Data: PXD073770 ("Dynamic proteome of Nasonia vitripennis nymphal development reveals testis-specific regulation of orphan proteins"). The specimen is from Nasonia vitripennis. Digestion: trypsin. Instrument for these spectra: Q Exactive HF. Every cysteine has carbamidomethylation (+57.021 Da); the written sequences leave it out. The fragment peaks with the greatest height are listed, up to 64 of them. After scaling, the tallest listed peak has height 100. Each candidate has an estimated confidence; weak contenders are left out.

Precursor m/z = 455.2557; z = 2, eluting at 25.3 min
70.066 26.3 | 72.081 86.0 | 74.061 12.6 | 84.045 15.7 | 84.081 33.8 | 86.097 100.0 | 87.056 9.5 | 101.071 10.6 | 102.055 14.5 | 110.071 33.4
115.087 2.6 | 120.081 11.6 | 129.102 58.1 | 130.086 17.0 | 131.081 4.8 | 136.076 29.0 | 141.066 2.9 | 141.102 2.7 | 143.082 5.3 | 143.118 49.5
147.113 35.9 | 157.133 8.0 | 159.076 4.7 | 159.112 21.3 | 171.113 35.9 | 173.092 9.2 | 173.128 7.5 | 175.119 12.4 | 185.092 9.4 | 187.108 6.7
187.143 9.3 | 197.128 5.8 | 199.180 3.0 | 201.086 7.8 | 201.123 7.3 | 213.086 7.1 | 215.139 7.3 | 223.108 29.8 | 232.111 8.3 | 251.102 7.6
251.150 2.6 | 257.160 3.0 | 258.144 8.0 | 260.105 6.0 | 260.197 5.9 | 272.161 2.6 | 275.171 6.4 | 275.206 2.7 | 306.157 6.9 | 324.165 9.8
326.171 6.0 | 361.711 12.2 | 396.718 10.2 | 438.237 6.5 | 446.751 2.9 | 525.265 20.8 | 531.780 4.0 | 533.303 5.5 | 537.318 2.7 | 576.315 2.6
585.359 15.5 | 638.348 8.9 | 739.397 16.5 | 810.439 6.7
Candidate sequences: {"VATLSYQK": "99%"}
Molecular formula: C41H68N10O13
Taxon: Nasonia vitripennis
Precursor neutral mass: 908.497 Da
Peak labels: y1 = 147.113, y2 = 275.171, y3 = 438.237, y4 = 525.265, y5 = 638.348, y6 = 739.397, y7 = 810.439, b2 = 171.113, b3 = 272.161, y1-18 = 129.102, y1-17 = 130.086, y2-18 = 257.160, y2-17 = 258.144, y7-18^2+ = 396.718, a2 = 143.118, AT internal = 173.092, LS-28 internal = 173.128, TL-28 internal = 187.143, TL-18 internal = 197.128, LS internal = 201.123, TL internal = 215.139, SY-28 internal = 223.108, SY internal = 251.102, immonium V = 72.081, immonium T = 74.061, immonium Q-17 = 84.045, immonium K-17 = 84.081, immonium L/I = 86.097, immonium Q = 101.071, immonium Y = 136.076